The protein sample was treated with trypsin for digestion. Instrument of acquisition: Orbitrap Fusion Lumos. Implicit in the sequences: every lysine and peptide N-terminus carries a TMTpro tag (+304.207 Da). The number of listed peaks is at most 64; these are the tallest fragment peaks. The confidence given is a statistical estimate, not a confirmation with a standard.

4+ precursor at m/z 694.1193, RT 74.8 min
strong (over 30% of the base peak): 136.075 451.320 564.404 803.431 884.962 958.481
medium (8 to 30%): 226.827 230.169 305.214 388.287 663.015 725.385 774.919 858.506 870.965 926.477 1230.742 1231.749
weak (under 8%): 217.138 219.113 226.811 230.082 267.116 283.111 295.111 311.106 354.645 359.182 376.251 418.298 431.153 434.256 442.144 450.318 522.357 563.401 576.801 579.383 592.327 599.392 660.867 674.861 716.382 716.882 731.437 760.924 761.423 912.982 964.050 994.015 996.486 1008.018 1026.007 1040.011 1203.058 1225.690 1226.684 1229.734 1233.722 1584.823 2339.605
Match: TGEQFERPVTVGYM[Oxidation]YMLK
How sure: 0.99
PTMs: oxidation on M14
Elemental formula: C113[13C]14H199N25[15N]4O35S2
Monoisotopic mass: 2772.4476 Da
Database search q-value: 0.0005
Order not fixed by the main ion series: T1-E3, Q4-E6, P8-V9
Peak labels: 451.320 is y1 | 564.404 is y2 | 858.506 is y4 | 592.327 is b3 | 996.486 is b6 | 576.801 is b7++ | 674.861 is b9++ | 725.385 is b10++ | 774.919 is b11++ | 803.431 is b12++ | 884.962 is b13++ | 958.481 is b14++ | 1040.011 is b15++ | 716.382 is b10-H2O++ | 267.116 is internal YM-CO | 283.111 is internal YM[Oxidation]-CO | 295.111 is internal YM | 311.106 is internal YM[Oxidation] | 442.144 is internal M[Oxidation]YM | 136.075 is Y immonium | 305.214 is intact tag | 716.882 is b10-H2O++ M+1